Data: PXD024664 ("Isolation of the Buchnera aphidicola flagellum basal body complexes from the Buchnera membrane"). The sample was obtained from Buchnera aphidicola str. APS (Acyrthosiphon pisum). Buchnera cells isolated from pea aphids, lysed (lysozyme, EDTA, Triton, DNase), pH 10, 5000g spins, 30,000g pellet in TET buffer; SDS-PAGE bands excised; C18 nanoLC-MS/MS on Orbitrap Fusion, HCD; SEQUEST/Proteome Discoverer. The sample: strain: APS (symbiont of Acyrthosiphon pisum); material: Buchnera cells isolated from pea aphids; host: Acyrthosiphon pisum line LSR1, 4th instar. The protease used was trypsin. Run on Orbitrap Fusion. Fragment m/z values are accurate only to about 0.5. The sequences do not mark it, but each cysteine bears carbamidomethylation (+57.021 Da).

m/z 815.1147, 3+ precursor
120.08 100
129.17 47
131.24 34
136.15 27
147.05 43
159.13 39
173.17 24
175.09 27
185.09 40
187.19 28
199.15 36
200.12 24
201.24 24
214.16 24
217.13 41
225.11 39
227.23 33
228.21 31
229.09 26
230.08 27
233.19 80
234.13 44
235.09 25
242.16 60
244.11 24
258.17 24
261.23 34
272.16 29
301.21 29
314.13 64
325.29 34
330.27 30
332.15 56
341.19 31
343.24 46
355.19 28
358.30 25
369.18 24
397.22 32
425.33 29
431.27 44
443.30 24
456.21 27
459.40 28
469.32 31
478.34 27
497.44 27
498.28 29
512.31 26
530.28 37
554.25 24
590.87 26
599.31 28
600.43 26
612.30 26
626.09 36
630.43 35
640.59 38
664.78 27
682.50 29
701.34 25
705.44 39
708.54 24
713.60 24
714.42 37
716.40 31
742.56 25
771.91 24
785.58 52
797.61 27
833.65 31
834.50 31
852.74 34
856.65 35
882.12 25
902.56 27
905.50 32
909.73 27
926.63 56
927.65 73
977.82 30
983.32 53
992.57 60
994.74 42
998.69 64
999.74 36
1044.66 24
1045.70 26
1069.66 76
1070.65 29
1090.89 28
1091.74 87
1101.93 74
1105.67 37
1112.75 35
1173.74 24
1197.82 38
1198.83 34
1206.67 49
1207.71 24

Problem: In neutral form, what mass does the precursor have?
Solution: 2442.322 Da, found by subtracting 1.00728 from the m/z and multiplying the difference by 3.

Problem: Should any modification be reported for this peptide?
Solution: No, there is none to report.

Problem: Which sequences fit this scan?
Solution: IQTLGLIQGSLITLSAEGEDEKK
Confidence: firm, 99%
Alternative assignments: none found

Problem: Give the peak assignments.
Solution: 147.05 = y1+ | 705.44 = y6+ | 834.50 = y7+ | 905.50 = y8+ | 992.57 = y9+ | 1105.67 = y10+ | 1206.67 = y11+ | 478.34 = y13+++ | 909.73 = y17++ | 994.74 = y19++ | 701.34 = y20+++ | 1101.93 = y21++ | 242.16 = b2+ | 343.24 = b3+ | 456.21 = b4+ | 129.17 = y1-H2O+ | 258.17 = y2-NH3+ | 214.16 = a2+ | 1207.71 = y11+ M+1